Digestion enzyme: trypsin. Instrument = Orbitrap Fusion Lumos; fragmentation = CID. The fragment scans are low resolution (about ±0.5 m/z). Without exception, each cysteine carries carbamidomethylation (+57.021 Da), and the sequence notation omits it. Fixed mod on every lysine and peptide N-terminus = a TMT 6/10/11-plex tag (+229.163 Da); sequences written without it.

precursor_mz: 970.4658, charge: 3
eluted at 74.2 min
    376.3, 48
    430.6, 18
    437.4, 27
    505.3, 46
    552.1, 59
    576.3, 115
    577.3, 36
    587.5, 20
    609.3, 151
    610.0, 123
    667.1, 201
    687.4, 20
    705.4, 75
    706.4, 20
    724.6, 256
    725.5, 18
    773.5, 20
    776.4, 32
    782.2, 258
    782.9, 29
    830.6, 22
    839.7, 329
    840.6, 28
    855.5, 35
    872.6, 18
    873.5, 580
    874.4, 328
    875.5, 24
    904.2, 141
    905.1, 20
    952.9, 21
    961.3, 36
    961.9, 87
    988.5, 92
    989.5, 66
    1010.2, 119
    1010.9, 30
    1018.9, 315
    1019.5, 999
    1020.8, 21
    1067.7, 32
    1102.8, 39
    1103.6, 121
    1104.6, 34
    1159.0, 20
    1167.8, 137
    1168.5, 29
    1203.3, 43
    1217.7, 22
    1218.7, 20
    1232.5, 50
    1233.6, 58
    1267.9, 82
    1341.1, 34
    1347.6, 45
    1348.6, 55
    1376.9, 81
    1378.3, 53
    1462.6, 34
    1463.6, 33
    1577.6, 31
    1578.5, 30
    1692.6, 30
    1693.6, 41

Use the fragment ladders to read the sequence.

The 3+ precursor ion, m/z 970.4658, has neutral mass 2908.376 Da.

The y series is read from the C-terminus and starts from water plus a proton (19.018):
y1 376.3: +357.3 = K(+229.16)
y2 505.3: +129.0 = E
y3 576.3: +71.0 = A
y4 705.4: +129.1 = E
y5 776.4: +71.0 = A
y6 873.5: +97.1 = P
y7 988.5: +115.0 = D
y8 1103.6: +115.1 = D
y9 1232.5: +128.9 = E
y10 1347.6: +115.1 = D
y11 1462.6: +115.0 = D
y12 1577.6: +115.0 = D
y13 1692.6: +115.0 = D
Mass difference, last y ion to MH+: 1216.8 = a gap that this step does not resolve

Stepping through the b ions from the N-terminus, beginning from a proton (1.007):
b1 587.5: +586.5 = K(+229.16) with the terminal +229.16
b2 773.5: +186.0 = W
b ion 1217.7: +444.2 = a gap that could be K(+229.16) + S

Combined: KW{444.2}DDDDEDDPAEAEK. These steps give only the mass of each gap.

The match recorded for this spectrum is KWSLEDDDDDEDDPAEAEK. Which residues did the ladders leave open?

Gap 444.2 -> SLED (444.186)
Whole peptide: calculated 2908.371 Da, measured 2908.376.

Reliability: 99%
Labelled peaks:
mz,ion
376.3,y_1
437.4,y_6++
505.3,y_2
576.3,y_3
577.3,y_3 isotope
587.5,b_1
609.3,b_6++
667.1,b_7++
687.4,y_4-H2O
705.4,y_4
706.4,y_4 isotope
724.6,b_8++
773.5,b_2
776.4,y_5
782.2,b_9++
830.6,b_10-H2O++
839.7,b_10++
855.5,y_6-H2O
873.5,y_6
874.4,y_6 isotope
904.2,b_11++ or y_14++
988.5,y_7
989.5,y_7 isotope
1010.2,b_13-H2O++
1018.9,b_13++
1067.7,b_14++
1103.6,y_8
1104.6,y_8 isotope
1167.8,b_16++
1203.3,b_17++
1217.7,b_6
1218.7,b_6 isotope
1232.5,y_9
1267.9,b_18++
1347.6,y_10
1462.6,y_11
1463.6,y_11 isotope
1577.6,y_12
1578.5,y_12 isotope
1692.6,y_13